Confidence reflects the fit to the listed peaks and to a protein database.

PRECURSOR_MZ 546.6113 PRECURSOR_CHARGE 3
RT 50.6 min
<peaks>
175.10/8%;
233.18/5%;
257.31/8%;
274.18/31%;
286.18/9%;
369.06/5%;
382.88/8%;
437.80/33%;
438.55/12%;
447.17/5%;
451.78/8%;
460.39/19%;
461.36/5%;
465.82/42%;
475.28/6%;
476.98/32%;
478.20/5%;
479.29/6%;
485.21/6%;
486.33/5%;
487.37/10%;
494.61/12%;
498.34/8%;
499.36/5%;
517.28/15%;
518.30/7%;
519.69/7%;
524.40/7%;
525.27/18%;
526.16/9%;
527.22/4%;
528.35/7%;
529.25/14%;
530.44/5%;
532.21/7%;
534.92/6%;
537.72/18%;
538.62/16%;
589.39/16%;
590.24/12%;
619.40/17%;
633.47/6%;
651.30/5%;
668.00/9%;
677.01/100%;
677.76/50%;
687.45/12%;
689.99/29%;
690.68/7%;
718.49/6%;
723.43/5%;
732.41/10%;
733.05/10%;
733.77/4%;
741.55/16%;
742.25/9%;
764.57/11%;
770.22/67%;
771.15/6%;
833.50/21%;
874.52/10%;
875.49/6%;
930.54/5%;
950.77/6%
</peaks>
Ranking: {"VGEPMHLPGMESVVR": "99%"}
PTMs: none
Calculated mass: 1636.8065 Da
Mass error: +3.4 ppm
Cleavages seen: 9 of 14
Source protein: Cell division protein FtsA (ftsA, A0A1E7YTM9)
Location: 350-364
Residues whose order the peaks leave open: P4-H6, P8-M10, S12-V13
Fragment ions:
175.10 → y1+
274.18 → y2+
460.39 → y4+
589.39 → y5+
874.52 → y8+
437.80 → y8++
494.61 → y9++
677.01 → y12++
741.55 → y13++
770.22 → y14++
286.18 → b3+
651.30 → b6+
764.57 → b7+
382.88 → b7++
525.27 → b10++
257.31 → y2-NH3+
619.40 → y11-H2O++
668.00 → y12-H2O++
732.41 → b14++ or y13-H2O++
461.36 → y4+ isotope
875.49 → y8+ isotope

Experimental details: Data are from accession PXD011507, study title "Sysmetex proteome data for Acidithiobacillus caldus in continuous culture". The sample was taken from Acidithiobacillus caldus. Recorded for this sample: strain: DSM 8584; genome: GCF_000175575.2; setting: axenic continuous culture, 38 °C; medium: Mackintosh basal salt medium with 5 mM potassium tetrathionate, pH 2.0. Protein cleavage by trypsin. Acquisition details: instrument LTQ Orbitrap Elite, fragmentation CID. Fragment m/z values are accurate only to about 0.5.